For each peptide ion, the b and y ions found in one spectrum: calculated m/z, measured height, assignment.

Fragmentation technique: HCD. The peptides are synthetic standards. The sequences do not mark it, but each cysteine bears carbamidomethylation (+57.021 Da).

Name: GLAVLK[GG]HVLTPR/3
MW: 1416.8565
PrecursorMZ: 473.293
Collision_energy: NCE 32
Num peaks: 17
171.113 64 b2
175.119 5 y1
242.150 28 b3
272.172 23 y2
341.218 3 b4
361.719 17 y6++
373.219 33 y3
417.253 1 b7++
482.788 53 y7++
486.303 43 y4
539.330 79 y8++
585.372 42 y5
588.864 52 y9++
624.383 100 y10++
722.431 78 y6
964.569 17 y7
1077.653 10 y8

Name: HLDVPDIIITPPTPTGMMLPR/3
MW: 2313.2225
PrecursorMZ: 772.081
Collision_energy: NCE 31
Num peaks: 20
175.119 25 y1
251.150 25 b2
272.172 19 y2
366.177 19 b3
395.708 12 b7++
452.250 12 b8++
465.246 50 b4
516.296 6 y4
559.316 19 b10++
599.310 25 y11++
677.325 44 b6
704.358 19 y6
790.409 100 b7
805.406 12 y7
902.459 19 y8
903.493 88 b8
1016.578 12 b9
1100.559 12 y10
1197.612 19 y11
1298.660 6 y12

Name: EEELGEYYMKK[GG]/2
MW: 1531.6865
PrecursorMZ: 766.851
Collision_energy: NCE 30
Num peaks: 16
259.092 37 b2
261.156 26 y1
388.135 43 b3
389.251 51 y2
423.713 2 y5++
501.219 3 b4
520.291 41 y3
558.241 3 b5
573.287 2 y8++
683.354 38 y4
687.283 3 b6
846.418 58 y5
975.460 25 y6
1032.482 100 y7
1145.566 30 y8
1274.609 14 y9

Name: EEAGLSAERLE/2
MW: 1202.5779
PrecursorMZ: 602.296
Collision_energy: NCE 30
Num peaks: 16
148.060 3 y1
259.092 19 b2
261.145 2 y2
330.130 3 b3
387.151 5 b4
409.224 1 y7++
417.246 7 y3
473.254 2 y9++
500.235 2 b5
546.288 14 y4
617.325 31 y5
704.357 100 y6
817.441 15 y7
874.463 35 y8
943.448 1 b9
945.500 33 y9

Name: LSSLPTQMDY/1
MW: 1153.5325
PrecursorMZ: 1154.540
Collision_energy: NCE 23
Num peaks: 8
556.207 3 y4
599.340 2 b6
727.398 8 b7
754.308 100 y6
858.439 9 b8
867.392 7 y7
954.424 5 y8
973.466 10 b9

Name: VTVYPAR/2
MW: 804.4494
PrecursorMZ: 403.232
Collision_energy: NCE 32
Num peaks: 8
175.119 32 y1
201.123 33 b2
246.156 3 y2
253.640 3 y4++
343.209 65 y3
506.272 89 y4
605.341 100 y5
706.388 49 y6

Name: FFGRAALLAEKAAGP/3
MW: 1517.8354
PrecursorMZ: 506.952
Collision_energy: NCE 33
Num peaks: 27
116.071 37 y1
173.092 39 y2
244.129 5 y3
295.144 6 b2
315.166 11 y4
322.174 6 y7++
325.674 10 b6++
378.716 4 y8++
382.216 22 b7++
438.758 2 b8++
443.261 33 y5
506.295 1 y11++
508.267 6 b4
572.304 41 y6
584.346 10 y12++
612.857 39 y13++
638.364 5 b12++
643.341 68 y7
650.341 46 b6
673.883 3 b13++
686.391 20 y14++
702.393 1 b14++
756.425 13 y8
763.425 100 b7
876.509 17 b8
947.546 5 b9
1076.589 5 b10

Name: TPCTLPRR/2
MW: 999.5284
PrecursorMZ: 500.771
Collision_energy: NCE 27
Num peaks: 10
175.119 100 y1
199.108 12 b2
401.721 51 y6++
428.273 35 y3
450.248 95 y7++
541.357 10 y4
573.270 16 b5
642.405 16 y5
802.435 23 y6
826.424 44 b7

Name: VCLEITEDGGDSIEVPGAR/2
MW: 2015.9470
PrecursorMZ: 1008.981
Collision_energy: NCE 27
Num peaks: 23
175.119 6 y1
260.106 21 b2
303.178 3 y3
373.190 13 b3
400.230 100 y4
499.299 16 y5
502.233 22 b4
615.317 10 b5
628.341 11 y6
716.365 4 b6
828.457 8 y8
943.484 11 y9
960.434 4 b8
1000.506 20 y10
1017.456 3 b9
1057.527 16 y11
1172.554 22 y12
1301.597 14 y13
1402.645 37 y14
1515.729 12 y15
1518.663 3 b14
1644.771 9 y16
1757.855 4 y17

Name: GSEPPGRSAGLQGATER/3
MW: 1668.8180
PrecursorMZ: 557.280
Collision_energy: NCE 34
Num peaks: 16
145.061 3 b2
175.119 7 y1
304.162 1 y2
405.209 4 y3
476.246 2 y4
533.268 21 y5
573.305 1 y11++
601.815 6 y12++
650.342 80 y13++
661.326 10 y6
698.868 100 y14++
763.390 4 y15++
831.432 3 y8
896.422 1 b10
989.501 2 y10
1009.506 2 b11

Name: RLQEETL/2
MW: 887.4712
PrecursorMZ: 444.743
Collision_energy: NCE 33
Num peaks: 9
132.102 47 y1
233.150 32 y2
264.150 2 b4++
270.192 20 b2
379.196 4 b6++
398.251 37 b3
527.294 67 b4
656.336 100 b5
757.384 36 b6